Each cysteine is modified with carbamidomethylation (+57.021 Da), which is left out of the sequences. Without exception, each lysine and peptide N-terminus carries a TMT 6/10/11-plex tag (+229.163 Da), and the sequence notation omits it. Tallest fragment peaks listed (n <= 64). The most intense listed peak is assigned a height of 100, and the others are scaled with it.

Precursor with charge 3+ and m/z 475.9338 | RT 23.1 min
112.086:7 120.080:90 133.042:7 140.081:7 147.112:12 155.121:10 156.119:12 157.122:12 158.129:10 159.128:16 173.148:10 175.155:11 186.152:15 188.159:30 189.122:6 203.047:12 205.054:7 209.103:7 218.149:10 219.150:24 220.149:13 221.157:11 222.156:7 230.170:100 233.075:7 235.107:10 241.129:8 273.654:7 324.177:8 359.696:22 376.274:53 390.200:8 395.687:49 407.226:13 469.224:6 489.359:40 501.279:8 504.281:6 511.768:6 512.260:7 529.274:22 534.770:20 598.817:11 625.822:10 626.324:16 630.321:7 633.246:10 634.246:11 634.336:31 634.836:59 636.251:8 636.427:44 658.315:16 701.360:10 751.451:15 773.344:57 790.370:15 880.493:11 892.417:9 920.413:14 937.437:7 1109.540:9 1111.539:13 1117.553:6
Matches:
1. CREDFLK | confident, 99%
Formula: C57[13C]8H106N14[15N]2O17S; Calculated mass: 1424.7852 Da; Share of listed intensity explained: 50%; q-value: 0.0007; Measured neutral mass: 1424.780 Da; Residues the ladder does not order: none
Peak identities:
112.09: Imm-R-NH3
120.08: Imm-F
133.04: Imm-C(cam)
230.17: cleaved tag
273.65: b_2++
376.27: y_1
390.20: b_1
395.69: b_4++
469.22: b_5++
489.36: y_2
529.27: b_2-NH3
636.43: y_3
658.32: b_3-NH3
751.45: y_4
773.34: b_4-NH3
790.37: b_4
880.49: y_5
920.41: b_5-NH3
937.44: b_5

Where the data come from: The sample: organism: Haematococcus pluvialis; material: extracellular vesicles from culture medium; treatment: high light (350 µmol/m2/s) and sodium acetate (45 mM) stress; extract: exosome protein extraction kit, tryptic peptides; method: TMT labelling, HPLC fractionation, LC-MS/MS. The peptides come from proteins digested with trypsin.